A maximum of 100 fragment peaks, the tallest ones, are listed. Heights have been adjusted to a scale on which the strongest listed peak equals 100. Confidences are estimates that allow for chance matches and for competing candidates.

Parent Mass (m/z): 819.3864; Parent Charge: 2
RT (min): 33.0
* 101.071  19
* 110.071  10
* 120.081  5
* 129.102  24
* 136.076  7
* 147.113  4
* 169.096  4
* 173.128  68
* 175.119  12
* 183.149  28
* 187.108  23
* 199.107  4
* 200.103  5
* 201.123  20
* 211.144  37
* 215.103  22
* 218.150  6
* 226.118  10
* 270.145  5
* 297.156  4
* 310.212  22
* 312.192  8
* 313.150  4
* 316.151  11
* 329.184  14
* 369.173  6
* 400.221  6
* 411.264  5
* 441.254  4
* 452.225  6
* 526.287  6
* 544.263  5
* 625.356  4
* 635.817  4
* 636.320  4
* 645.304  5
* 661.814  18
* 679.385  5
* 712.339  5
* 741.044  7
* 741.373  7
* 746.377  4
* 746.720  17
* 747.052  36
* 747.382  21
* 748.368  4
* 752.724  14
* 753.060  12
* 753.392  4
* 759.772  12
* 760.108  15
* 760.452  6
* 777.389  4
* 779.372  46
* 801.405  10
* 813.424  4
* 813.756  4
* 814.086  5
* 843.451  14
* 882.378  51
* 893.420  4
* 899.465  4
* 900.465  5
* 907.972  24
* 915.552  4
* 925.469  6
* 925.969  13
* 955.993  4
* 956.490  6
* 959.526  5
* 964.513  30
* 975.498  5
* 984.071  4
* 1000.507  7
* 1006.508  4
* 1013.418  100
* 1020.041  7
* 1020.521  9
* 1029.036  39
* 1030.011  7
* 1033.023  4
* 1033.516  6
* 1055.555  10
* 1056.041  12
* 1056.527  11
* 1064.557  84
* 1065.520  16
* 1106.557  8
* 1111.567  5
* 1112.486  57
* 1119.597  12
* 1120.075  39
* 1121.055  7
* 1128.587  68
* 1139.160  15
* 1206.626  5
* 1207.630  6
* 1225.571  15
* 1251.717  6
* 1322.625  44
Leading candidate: DVTPLVMCPTEYNR
Probability correct: 99%
Chemical formula: C70H112N18O23S2
Monoisotopic mass: 1636.7589 Da
Mass error: -0.4 ppm
Explained intensity: 32%
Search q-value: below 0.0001
Source protein: Hyalurononglucosaminidase (Amuc_0052, B2ULA9)
Neutral mass: 1636.758 Da
Residues the ladder does not order: D1-V2, P9-E11, Y12-N13
Fragment annotation:
136.076 → imm. Y
175.119 → y1
187.108 → a2
215.103 → b2
310.212 → int. PLV
312.192 → int. TPL
316.151 → b3
441.254 → int. PLVM
452.225 → y3
526.287 → b5
544.263 → int. PLVMC
625.356 → b6
661.814 → y11^2
712.339 → y12^2
779.372 → y6
882.378 → y7
1013.418 → y8
1112.486 → y9
1225.571 → y10
1322.625 → y11

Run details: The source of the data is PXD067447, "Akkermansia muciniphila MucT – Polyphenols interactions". Origin (species): Akkermansia muciniphila ATCC BAA-835. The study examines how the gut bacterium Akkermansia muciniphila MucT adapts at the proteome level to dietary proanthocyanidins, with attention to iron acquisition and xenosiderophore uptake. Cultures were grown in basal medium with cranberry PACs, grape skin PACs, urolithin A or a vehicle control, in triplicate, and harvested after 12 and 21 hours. Sample details: strain: MucT (ATCC BAA-835); material: cells; medium: basal medium; treatment: vehicle control; time: 12 h. Cleavage enzyme: trypsin. Fragmentation was carried out by HCD, with Orbitrap Exploris 480 as the instrument.